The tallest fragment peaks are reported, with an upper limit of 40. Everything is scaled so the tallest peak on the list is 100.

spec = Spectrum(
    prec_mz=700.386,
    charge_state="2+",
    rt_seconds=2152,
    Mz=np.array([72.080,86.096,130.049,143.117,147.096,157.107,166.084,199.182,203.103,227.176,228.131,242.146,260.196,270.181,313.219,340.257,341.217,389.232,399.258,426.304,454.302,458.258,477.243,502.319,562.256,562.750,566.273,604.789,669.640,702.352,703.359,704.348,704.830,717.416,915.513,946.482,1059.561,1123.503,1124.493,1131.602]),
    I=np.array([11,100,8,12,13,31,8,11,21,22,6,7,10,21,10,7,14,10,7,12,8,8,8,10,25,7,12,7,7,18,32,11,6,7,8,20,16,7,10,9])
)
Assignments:
260.196 → y2
389.232 → y3
502.319 → y4
717.416 → y6
946.482 → y8
1059.561 → y9
270.181 → b3
341.217 → b4
454.302 → b5
426.304 → a5
72.080 → immonium V
86.096 → immonium L/I
Possible identities:
* VGLAIDNSQIEIK: 0.99
Explained intensity: 41%
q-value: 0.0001
Protein match: Large ribosomal subunit protein uL6 (rplF, G4STK3)
Position in protein: 41-53
Taxon: Methylotuvimicrobium alcaliphilum
Order not shown by the fragments: V1-L3, D6-N7, S8-Q9, I12-K13

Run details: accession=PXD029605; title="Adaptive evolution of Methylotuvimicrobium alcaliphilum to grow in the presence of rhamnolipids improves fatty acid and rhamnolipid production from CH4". Sample origin: Methylotuvimicrobium alcaliphilum 20Z. The peptides come from proteins digested with trypsin. Instrument = 6550 iFunnel Q-TOF LC/MS.